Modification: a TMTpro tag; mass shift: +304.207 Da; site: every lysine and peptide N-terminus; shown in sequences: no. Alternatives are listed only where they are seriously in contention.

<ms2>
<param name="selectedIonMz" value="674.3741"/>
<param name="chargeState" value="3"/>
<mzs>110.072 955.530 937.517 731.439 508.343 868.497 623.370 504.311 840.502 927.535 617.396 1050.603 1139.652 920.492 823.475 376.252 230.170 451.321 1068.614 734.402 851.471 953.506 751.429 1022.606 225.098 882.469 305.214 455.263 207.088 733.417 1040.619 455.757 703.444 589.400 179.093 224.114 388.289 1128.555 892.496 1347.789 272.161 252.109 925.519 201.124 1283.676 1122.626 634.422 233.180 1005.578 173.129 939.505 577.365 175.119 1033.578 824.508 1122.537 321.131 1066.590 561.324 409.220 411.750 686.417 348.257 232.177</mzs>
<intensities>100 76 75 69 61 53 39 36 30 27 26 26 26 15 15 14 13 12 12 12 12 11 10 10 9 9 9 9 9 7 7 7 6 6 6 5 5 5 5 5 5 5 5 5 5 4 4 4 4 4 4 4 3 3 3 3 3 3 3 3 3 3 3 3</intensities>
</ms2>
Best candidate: AQINHSIAMQN[Deamidated]GK, 99%
Formula: C74[13C]14H147N21[15N]4O26S | Bond coverage: 12 of 12 | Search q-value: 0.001 | Protein: Myozenin-2 (MYOZ2, Q9NPC6) | Residues: 79-91 | Organism: Homo sapiens | Neutral mass: 2020.100 Da | Order not fixed by the main ion series: none
Fragment matches: 110.072 (imm. H), 173.129 (int SI-CO), 201.124 (int SI), 207.088 (int HS-H2O), 224.114 (int NH-CO), 225.098 (int HS), 252.109 (int NH), 272.161 (int SIA), 305.214 (cleaved tag), 348.257 (a1), 376.252 (b1), 409.220 (int HSIA), 451.321 (y1), 504.311 (b2), 508.343 (y2), 561.324 (b8-H2O^2+), 589.400 (a3), 617.396 (b3), 623.370 (y3), 703.444 (a4), 731.439 (b4), 733.417 (y4-H2O), 734.402 (y4-NH3), 751.429 (y4), 840.502 (a5), 851.471 (b5-NH3), 868.497 (b5), 882.469 (y5), 927.535 (a6), 937.517 (b6-H2O), 953.506 (y6), 955.530 (b6), 1040.619 (a7), 1050.603 (b7-H2O), 1066.590 (y7), 1068.614 (b7), 1122.626 (b8-NH3), 1139.652 (b8)

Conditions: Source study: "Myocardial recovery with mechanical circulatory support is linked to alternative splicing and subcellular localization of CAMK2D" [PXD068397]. Species sampled: Homo sapiens. The proteins underwent trypsin digestion. Instrument of acquisition: Q Exactive HF-X. Processing: isotope clusters collapsed and converted to charge 1; other peaks left as measured.